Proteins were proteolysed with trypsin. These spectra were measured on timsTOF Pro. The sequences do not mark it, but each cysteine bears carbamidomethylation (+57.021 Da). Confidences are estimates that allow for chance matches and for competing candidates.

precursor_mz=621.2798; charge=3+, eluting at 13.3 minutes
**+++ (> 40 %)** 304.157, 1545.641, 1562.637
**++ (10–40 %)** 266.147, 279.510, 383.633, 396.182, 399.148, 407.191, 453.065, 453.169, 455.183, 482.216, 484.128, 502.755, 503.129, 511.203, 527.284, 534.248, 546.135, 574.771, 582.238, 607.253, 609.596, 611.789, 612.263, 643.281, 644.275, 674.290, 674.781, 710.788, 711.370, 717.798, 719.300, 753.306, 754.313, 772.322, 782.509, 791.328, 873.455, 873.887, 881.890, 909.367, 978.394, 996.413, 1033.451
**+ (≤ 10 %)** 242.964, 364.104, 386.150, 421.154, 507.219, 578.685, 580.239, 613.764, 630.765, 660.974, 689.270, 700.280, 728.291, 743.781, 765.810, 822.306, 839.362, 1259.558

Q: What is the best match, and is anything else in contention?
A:
* VSIGASSTYSHEHSDER	99%

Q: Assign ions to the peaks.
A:
  304.16 y2
  580.24 y9++
  630.77 y10++
  643.28 y5
  674.29 y11++
  717.80 y12++
  753.31 y13++
  754.31 y6-H2O
  772.32 y6
  881.89 y16++
  909.37 y7
  978.39 y8-H2O
  996.41 y8
  1545.64 y14-NH3
  1562.64 y14

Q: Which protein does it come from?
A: Aerolysin-like protein (LOC122145570, A0A9Q9Y836, Cyprinus carpio), residues 229 to 245.

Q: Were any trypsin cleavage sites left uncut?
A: None.